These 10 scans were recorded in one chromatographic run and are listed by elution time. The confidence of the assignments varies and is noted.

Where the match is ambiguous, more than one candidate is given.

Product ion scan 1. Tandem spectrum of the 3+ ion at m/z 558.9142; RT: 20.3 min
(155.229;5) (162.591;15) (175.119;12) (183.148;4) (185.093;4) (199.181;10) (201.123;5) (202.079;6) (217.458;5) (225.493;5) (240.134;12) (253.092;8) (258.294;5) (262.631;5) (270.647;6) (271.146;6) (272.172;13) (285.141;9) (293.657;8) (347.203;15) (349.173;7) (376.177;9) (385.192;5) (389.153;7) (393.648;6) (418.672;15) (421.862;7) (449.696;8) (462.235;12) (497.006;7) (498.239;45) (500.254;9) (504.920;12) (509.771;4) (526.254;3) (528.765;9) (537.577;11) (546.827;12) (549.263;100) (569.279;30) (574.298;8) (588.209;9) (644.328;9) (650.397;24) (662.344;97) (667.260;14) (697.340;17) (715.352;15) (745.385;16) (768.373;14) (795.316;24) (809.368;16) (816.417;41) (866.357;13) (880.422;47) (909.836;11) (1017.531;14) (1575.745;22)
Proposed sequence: RTGS[Phospho]NAQAM[Oxidation]LSDTAR (moderate, 70%) or RT[Phospho]GSNAQAM[Oxidation]LSDTAR (very low, 30%)
Localization is not certain.
Assignments (top candidate): 175.119 [y(1)] | 347.203 [y(3)] | 462.235 [y(4)] | 549.263 [y(5)] | 662.344 [y(6)] | 809.368 [y(7)] | 880.422 [y(8)] | 667.260 [b(6)] | 795.316 [b(7)] | 866.357 [b(8)] | 644.328 [y(6)-H2O] | 745.385 [y(7)-CH4SO] | 816.417 [y(8)-CH4SO] | 498.239 [b(5)-H3PO4] | 569.279 [b(6)-H3PO4] | 285.141 [b(6)-H3PO4++] | 697.340 [b(7)-H3PO4] | 349.173 [b(7)-H3PO4++] | 389.153 [b(7)-H2O++] | 768.373 [b(8)-H3PO4] | 526.254 [prec-H3PO4+++] | 201.123 [internal LS]

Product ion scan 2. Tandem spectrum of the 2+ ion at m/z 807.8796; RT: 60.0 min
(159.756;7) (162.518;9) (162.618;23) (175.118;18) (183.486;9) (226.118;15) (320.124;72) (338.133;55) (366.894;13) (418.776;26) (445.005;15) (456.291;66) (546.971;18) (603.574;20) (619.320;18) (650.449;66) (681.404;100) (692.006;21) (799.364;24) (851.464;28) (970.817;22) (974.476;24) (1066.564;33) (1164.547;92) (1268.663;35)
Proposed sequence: SSYISQTS[Phospho]PQPAIR (moderate, 80%) or SSYISQT[Phospho]SPQPAIR (very low, 10%)
Localization is not certain.
Assignments (top candidate): 175.118 [y(1)] | 456.291 [y(4)] | 681.404 [y(6)] | 338.133 [b(3)] | 851.464 [y(8)-H3PO4] | 1066.564 [y(10)-H3PO4] | 320.124 [b(3)-H2O] | 799.364 [prec-NH3++] | 226.118 [internal PQ]

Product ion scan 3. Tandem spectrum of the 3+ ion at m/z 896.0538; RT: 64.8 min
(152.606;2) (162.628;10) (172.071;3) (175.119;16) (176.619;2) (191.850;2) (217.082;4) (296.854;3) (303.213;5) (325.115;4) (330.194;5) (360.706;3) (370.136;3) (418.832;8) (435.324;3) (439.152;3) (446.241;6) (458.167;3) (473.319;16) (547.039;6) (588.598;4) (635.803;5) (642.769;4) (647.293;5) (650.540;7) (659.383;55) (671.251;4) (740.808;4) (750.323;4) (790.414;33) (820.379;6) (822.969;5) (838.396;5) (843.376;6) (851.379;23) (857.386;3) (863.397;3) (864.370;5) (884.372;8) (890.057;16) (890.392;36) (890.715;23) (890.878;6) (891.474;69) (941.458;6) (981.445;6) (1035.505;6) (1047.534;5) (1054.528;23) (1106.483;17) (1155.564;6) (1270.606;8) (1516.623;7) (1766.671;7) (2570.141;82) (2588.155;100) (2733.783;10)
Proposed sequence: ESGNSTMGRTS[Phospho]LDDTYTMGEGLKR (moderate, 65%) or ESGNSTMGRT[Phospho]SLDDTYTMGEGLKR (very low, 30%)
Localization is not certain.
Assignments (top candidate): 175.119 [y(1)] | 303.213 [y(2)] | 473.319 [y(4)] | 659.383 [y(6)] | 330.194 [y(6)++] | 790.414 [y(7)] | 891.474 [y(8)] | 446.241 [y(8)++] | 1054.528 [y(9)] | 1155.564 [y(10)] | 1270.606 [y(11)] | 635.803 [y(11)++] | 1106.483 [y(19)++] | 217.082 [b(2)] | 941.458 [y(17)-H3PO4++] | 981.445 [y(17)-H2O++] | 370.136 [b(4)-H2O] | 863.397 [prec-H3PO4+++] | 890.057 [prec-H2O+++] | 890.392 [prec-NH3+++] | 172.071 [internal GN]

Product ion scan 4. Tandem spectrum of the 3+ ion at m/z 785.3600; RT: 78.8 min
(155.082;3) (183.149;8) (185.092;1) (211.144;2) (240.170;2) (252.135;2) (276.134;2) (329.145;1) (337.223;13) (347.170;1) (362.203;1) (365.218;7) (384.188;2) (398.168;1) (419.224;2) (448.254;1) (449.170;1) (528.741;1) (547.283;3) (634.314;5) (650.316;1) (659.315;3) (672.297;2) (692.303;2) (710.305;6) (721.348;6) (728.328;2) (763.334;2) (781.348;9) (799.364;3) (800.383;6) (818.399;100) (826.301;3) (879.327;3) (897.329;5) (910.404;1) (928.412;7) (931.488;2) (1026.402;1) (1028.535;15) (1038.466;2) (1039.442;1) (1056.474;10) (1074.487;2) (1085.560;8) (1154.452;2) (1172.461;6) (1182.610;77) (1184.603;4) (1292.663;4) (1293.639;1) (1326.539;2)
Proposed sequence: SASTS[Phospho]PSQAFQPGPIPSSGAGSQK (low, 55%) or SAS[Phospho]TSPSQAFQPGPIPSSGAGSQK (very low, 15%) or SAST[Phospho]SPSQAFQPGPIPSSGAGSQK (very low, 10%) or S[Phospho]ASTSPSQAFQPGPIPSSGAGSQK (very low, 10%)
Localization is not certain.
Assignments (top candidate): 362.203 [y(3)] | 419.224 [y(4)] | 547.283 [y(6)] | 634.314 [y(7)] | 721.348 [y(8)] | 818.399 [y(9)] | 931.488 [y(10)] | 1028.535 [y(11)] | 1085.560 [y(12)] | 1182.610 [y(13)] | 826.301 [b(8)] | 897.329 [b(9)] | 1172.461 [b(11)] | 1326.539 [b(13)] | 800.383 [y(9)-H2O] | 1292.663 [y(14)-H2O] | 1293.639 [y(14)-NH3] | 329.145 [b(4)-H2O] | 728.328 [b(8)-H3PO4] | 799.364 [b(9)-H3PO4] | 879.327 [b(9)-H2O] | 1074.487 [b(11)-H3PO4] | 1154.452 [b(11)-H2O] | 155.082 [internal PG] | 183.149 [internal PI-CO] | 185.092 [internal PS] | 211.144 [internal PI] | 252.135 [internal PGP] | 276.134 [internal FQ] | 347.170 [internal QAF] | 365.218 [internal PGPI] | 384.188 [internal PSQA] | 659.315 [internal PSQAFQ]

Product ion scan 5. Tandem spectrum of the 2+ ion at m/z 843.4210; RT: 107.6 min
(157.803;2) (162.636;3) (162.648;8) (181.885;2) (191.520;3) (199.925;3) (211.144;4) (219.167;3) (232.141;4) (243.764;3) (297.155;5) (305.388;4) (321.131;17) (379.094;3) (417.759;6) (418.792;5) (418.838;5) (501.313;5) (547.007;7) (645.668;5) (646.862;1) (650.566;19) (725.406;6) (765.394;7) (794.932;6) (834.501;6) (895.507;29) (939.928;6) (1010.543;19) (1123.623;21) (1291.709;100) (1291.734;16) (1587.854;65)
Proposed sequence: S[Phospho]LNPALDGLSHGLVGR (high, 90%)
Elemental formula: C69H117N22O25P; Order taken from the database: S1-N3, P4-A5, G8-L9, S10-H11, G12-V14, G15-R16
Assignments: 232.141 [y(2)] | 501.313 [y(5)] | 725.406 [y(7)] | 895.507 [y(9)] | 1010.543 [y(10)] | 1123.623 [y(11)] | 1291.709 [y(13)] | 297.155 [b(3)-H3PO4]

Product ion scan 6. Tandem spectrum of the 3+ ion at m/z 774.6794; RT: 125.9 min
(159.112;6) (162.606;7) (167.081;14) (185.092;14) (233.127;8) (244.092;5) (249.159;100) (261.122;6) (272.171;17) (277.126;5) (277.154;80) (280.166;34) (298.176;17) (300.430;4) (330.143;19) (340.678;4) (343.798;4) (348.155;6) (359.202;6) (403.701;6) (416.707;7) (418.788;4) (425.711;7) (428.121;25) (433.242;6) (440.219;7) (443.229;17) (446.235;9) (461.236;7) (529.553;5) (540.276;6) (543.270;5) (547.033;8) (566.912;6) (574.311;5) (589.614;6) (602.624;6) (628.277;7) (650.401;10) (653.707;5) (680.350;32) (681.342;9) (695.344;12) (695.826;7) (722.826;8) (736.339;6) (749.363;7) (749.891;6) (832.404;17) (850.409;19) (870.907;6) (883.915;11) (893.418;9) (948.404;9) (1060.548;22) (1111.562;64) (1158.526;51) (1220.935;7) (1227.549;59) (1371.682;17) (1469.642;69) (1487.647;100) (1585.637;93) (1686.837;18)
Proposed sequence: YIYPSLPYS[Phospho]PITS[Phospho]PHSSPR (high, 90%)
Elemental formula: C101H150N24O35P2; Order taken from the database: Y1-I2, P4-L6, P7-S9, P10-I11, T12-S13, P14-H15, P18-R19
Assignments: 272.171 [y(2)] | 359.202 [y(3)] | 446.235 [y(4)] | 680.350 [y(6)] | 340.678 [y(6)++] | 948.404 [y(8)] | 1158.526 [y(10)] | 1585.637 [y(13)] | 628.277 [y(16)+++] | 277.154 [b(2)] | 440.219 [b(3)] | 749.363 [y(7)-H3PO4] | 850.409 [y(8)-H3PO4] | 425.711 [y(8)-H3PO4++] | 1060.548 [y(10)-H3PO4] | 1227.549 [y(11)-H3PO4] | 1487.647 [y(13)-H3PO4] | 249.159 [a(2)] | 167.081 [internal PS-H2O] | 185.092 [internal PS] | 233.127 [internal YP-CO] | 261.122 [internal YP] | 280.166 [internal PSL-H2O] | 298.176 [internal PSL] | 330.143 [internal YPS-H2O] | 348.155 [internal YPS] | 428.121 [internal PYS[Phospho]] | 461.236 [internal IYPS]

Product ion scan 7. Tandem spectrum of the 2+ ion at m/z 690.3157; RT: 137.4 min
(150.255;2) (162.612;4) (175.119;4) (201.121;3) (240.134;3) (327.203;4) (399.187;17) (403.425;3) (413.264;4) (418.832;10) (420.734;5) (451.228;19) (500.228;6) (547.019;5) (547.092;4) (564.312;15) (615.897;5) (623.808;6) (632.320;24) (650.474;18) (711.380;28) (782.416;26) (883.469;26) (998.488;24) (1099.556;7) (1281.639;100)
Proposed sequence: S[Phospho]LTDTAFIFER (moderate, 75%) or SLT[Phospho]DTAFIFER (very low, 25%)
Localization is not certain.
Assignments (top candidate): 175.119 [y(1)] | 451.228 [y(3)] | 564.312 [y(4)] | 711.380 [y(5)] | 782.416 [y(6)] | 883.469 [y(7)] | 998.488 [y(8)] | 399.187 [b(4)-H3PO4] | 500.228 [b(5)-H3PO4]

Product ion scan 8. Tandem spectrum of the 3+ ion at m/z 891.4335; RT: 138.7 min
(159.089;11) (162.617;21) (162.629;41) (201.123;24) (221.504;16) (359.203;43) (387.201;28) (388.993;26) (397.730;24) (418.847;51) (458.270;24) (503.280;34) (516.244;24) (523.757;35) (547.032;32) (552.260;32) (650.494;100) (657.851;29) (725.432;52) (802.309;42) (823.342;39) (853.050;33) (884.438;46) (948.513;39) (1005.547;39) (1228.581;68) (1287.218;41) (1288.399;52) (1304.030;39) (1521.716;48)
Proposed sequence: EVLNEATEDNLIDLGPGS[Phospho]PAVVSPR (high, 90%)
Elemental formula: C111H183N30O44P; Order taken from the database: E1-L11, I12-L14, P16-S18, P19-V21, S23-R25
Assignments: 359.203 [y(3)] | 458.270 [y(4)] | 725.432 [y(7)] | 523.757 [y(10)++] | 552.260 [y(11)++] | 1228.581 [b(11)] | 397.730 [y(8)-H3PO4++] | 948.513 [y(10)-H3PO4] | 1005.547 [y(11)-H3PO4] | 503.280 [y(11)-H3PO4++] | 201.123 [a(2)]

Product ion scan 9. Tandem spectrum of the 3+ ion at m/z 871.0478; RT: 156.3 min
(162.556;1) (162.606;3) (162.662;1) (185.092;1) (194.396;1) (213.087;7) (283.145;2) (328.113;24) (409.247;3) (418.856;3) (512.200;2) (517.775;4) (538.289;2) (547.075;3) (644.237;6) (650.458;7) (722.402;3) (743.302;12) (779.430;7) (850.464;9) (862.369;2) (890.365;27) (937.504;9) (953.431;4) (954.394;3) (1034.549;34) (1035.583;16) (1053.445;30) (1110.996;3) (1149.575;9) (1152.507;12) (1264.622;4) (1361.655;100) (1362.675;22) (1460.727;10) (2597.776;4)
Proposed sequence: VGS[Phospho]EEC[Carbamidomethyl]VFYVPDDASPGALEYVK (very high, 99%)
Elemental formula: C113H168N25O42PS; Order taken from the database: V1-Y9, A14-P16, A18-L19, Y21-K23
Assignments: 409.247 [y(3)] | 538.289 [y(4)] | 722.402 [y(6)] | 779.430 [y(7)] | 1034.549 [y(10)] | 517.775 [y(10)++] | 1149.575 [y(11)] | 1264.622 [y(12)] | 1361.655 [y(13)] | 1460.727 [y(14)] | 644.237 [b(6)-H3PO4] | 743.302 [b(7)-H3PO4] | 890.365 [b(8)-H3PO4] | 1053.445 [b(9)-H3PO4] | 1152.507 [b(10)-H3PO4] | 185.092 [internal SP] | 213.087 [internal PD] | 328.113 [internal PDD]

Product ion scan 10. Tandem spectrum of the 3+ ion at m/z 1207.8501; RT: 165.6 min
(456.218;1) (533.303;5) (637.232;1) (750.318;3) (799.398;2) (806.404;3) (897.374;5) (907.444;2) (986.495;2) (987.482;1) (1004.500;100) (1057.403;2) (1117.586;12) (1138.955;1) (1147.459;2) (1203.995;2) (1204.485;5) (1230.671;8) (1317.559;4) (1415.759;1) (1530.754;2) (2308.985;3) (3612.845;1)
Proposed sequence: RTS[Phospho]ETLEC[Carbamidomethyl]FLS[Phospho]DEESFDGQLIPTSADSLASR (very low, 30%) or RTS[Phospho]ETLEC[Carbamidomethyl]FLSDEES[Phospho]FDGQLIPTSADSLASR (very low, 25%) or RT[Phospho]SETLEC[Carbamidomethyl]FLS[Phospho]DEESFDGQLIPTSADSLASR (very low, 15%) or RT[Phospho]SETLEC[Carbamidomethyl]FLSDEES[Phospho]FDGQLIPTSADSLASR (very low, 15%)
Localization is not certain.
Assignments (top candidate): 533.303 [y(5)] | 806.404 [y(8)] | 907.444 [y(9)] | 1004.500 [y(10)] | 1117.586 [y(11)] | 1230.671 [y(12)] | 1415.759 [y(14)] | 1530.754 [y(15)] | 897.374 [b(7)] | 1057.403 [b(8)] | 1204.485 [b(9)] | 1317.559 [b(10)] | 986.495 [y(10)-H2O] | 987.482 [y(10)-NH3] | 456.218 [b(4)-H3PO4] | 637.232 [b(5)-H2O] | 750.318 [b(6)-H2O] | 799.398 [b(7)-H3PO4] | 1147.459 [b(19)-H3PO4++] | 1203.995 [b(20)-H3PO4++]

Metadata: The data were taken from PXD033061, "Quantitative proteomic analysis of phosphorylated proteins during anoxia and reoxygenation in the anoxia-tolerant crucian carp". Biological source: Carassius carassius. The sample: material: brain; extract: phosphopeptides (TiO2 enrichment). The digest was prepared with trypsin. The instrument in this experiment was Q Exactive.